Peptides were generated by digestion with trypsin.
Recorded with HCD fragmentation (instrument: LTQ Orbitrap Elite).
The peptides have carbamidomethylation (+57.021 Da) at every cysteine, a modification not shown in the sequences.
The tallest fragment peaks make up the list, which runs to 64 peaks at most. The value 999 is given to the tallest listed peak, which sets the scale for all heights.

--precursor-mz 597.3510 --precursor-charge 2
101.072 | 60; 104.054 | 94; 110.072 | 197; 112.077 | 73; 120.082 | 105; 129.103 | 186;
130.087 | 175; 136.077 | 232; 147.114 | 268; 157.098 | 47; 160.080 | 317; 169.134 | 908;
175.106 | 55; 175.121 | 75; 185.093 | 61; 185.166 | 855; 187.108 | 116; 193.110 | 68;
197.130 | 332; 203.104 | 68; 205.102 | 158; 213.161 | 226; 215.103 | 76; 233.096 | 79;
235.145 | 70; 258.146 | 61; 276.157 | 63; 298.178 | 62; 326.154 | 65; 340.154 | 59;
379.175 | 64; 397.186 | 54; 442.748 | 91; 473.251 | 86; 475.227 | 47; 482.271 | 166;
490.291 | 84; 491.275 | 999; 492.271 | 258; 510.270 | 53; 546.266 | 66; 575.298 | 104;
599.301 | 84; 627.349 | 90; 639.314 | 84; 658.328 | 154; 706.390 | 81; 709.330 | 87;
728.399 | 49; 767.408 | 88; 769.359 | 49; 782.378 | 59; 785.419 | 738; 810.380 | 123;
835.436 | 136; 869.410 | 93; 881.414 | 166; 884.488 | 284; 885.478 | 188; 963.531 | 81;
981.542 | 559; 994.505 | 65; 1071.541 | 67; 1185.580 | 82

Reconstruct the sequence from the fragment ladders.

The precursor has m/z 597.3510 and charge 2+, which gives a neutral mass of 1192.687 Da.

The y-ion series, read from the C-terminus, with a start of 19.018 (water plus a proton):
y1 147.114: +128.096 = K
y2 276.157: +129.043 = E
y4 490.291: +214.134 = a gap that may be L/I + T (this step gives no order)
y5 627.349: +137.058 = H
y6 728.399: +101.050 = T
y7 785.419: +57.020 = G
y8 884.488: +99.069 = V
y9 981.542: +97.054 = P
MH+ exceeds the last y ion by 212.15, corresponding to a gap that may be L/I + V (this step gives no order)

These steps get as far as <212.15>PVGTH<214.134>EK, leaving the gaps open.

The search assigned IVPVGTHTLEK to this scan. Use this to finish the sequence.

The gap of 212.15 is IV, calculated 212.152.
The gap of 214.134 is TL, calculated 214.132.
The whole peptide comes to 1192.682 Da, against 1192.687 measured.

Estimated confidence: very strong
Peak labels: 110.072: imm. H | 129.103: y1-H2O | 130.087: y1-NH3 | 147.114: y1 | 157.098: internal VG | 169.134: internal VP-CO | 185.166: a2 | 197.130: internal VP | 213.161: b2 | 258.146: y2-H2O | 276.157: y2 | 397.186: internal GTHT | 442.748: y8^2+ | 482.271: y9-H2O^2+ | 490.291: y4 | 491.275: y9^2+ | 627.349: y5 | 728.399: y6 | 767.408: y7-H2O | 785.419: y7 | 884.488: y8 | 963.531: y9-H2O | 981.542: y9